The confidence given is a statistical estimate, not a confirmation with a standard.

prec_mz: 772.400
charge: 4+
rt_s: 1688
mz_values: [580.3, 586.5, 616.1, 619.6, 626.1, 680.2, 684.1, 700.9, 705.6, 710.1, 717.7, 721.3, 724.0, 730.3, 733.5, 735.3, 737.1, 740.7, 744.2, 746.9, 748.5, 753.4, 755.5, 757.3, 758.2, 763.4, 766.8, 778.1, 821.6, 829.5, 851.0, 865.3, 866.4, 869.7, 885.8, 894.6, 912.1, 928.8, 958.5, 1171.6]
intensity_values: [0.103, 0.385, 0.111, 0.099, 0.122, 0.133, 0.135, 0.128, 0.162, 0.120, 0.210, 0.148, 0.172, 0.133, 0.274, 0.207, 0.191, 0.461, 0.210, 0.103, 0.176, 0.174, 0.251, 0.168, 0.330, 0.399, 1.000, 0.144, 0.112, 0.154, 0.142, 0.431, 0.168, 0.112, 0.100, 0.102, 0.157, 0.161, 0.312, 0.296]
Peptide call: KSHHANSPTAGAAKSSPASKPGSTPSRPSSAK (0.90)
PTMs: none; Calculated monoisotopic mass: 3085.5653 Da; Protein match: Microtubule-associated protein RP/EB family member 2 (MAPRE2, A0A6J0TGE0); Residues: 194-225; Taxon: Pogona vitticeps; Precursor neutral mass: 3085.571 Da; Order taken from the database: K1-A12, P17-A18, P21-T24, P25-K32
Assigned peaks: {"766.8": "b16 2+", "865.3": "y18 2+", "586.5": "y12 2+", "758.2": "b16-H2O 2+", "958.5": "b20 2+", "1171.6": "y12", "829.5": "y8", "778.1": "y16 2+", "851.0": "b18 2+", "821.6": "y17 2+", "616.1": "b13 2+", "580.3": "b12 2+", "894.6": "b19 2+"}

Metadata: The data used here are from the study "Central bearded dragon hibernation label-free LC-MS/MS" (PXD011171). The analysed material came from Pogona vitticeps. The sample was digested using trypsin. The peptides were measured on Orbitrap Fusion Lumos. Fragments were measured at unit resolution, so match them within 0.5 m/z.